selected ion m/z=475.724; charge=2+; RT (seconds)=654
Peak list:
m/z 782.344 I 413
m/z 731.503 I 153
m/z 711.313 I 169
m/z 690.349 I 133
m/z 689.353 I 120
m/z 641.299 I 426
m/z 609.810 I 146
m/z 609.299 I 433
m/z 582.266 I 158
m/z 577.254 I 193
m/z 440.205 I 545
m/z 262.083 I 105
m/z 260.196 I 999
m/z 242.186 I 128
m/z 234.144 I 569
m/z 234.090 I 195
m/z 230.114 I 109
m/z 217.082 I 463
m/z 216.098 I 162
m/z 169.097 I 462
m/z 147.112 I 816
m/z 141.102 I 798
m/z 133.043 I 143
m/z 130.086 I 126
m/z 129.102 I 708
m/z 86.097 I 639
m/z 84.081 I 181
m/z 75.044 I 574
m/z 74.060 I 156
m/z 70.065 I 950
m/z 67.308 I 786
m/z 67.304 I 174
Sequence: APAESSSSSK
Probability correct: 0.99
Close rivals: -
Calculated mass: 949.4353 Da; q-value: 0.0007; Measured neutral mass: 949.433 Da; Order taken from the database: none
Fragment matches: 70.065 imm. P | 147.112 y1 | 141.102 a2 | 129.102 y1-H2O | 234.144 y2 | 440.205 y9++ | 217.082 internal ES | 169.097 b2 | 782.344 y8 | 84.081 imm. K-NH3 | 711.313 y7 | 582.266 y6 | 130.086 y1-NH3

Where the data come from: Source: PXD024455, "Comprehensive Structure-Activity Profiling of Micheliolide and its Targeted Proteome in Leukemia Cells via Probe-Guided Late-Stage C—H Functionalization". Material from Homo sapiens was analysed. The sample: strain: M9-ENL1; material: cell lysate; extract: neutravidin pull-down with biotinylated micheliolide probe. Digestion enzyme: trypsin. Setup: Q Exactive Plus, HCD.